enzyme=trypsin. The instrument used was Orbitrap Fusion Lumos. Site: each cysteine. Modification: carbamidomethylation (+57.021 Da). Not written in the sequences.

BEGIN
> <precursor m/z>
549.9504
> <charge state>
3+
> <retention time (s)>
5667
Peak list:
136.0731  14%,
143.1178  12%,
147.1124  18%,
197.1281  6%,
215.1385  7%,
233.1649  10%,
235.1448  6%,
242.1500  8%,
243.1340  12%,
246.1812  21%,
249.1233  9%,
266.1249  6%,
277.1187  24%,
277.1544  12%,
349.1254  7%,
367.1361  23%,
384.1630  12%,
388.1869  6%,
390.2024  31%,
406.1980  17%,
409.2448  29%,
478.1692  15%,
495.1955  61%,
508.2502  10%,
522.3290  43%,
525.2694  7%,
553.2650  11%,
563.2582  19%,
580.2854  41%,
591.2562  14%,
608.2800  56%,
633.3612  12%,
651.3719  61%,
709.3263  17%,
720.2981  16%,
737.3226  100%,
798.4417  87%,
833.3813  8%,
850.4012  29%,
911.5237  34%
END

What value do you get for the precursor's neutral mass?
Subtract 1.00728 from the m/z and multiply the result by 3: 1646.829 Da.

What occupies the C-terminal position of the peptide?
Residue: lysine (K).

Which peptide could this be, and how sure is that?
{"DNHQLELFELYVK": "95%"}

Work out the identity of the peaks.
y(1) at 147.1124; internal LE-CO at 215.1385; internal QL at 242.1500; internal LE at 243.1340; y(2) at 246.1812; internal FE-CO at 249.1233; internal HQ at 266.1249; internal FE at 277.1187; internal LY at 277.1544; b(3)-H2O at 349.1254; b(3) at 367.1361; internal ELY-H2O at 388.1869; internal ELF at 390.2024; internal ELY at 406.1980; y(3) at 409.2448; b(4)-NH3 at 478.1692; b(4) at 495.1955; internal HQLE at 508.2502; y(4) at 522.3290; internal FELY at 553.2650; a(5) at 580.2854; b(5)-NH3 at 591.2562; b(5) at 608.2800; y(5)-H2O at 633.3612; y(5) at 651.3719; a(6) at 709.3263; b(6)-NH3 at 720.2981; b(6) at 737.3226; y(6) at 798.4417; b(7)-NH3 at 833.3813; b(7) at 850.4012; y(7) at 911.5237

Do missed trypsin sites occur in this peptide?
Count: 0.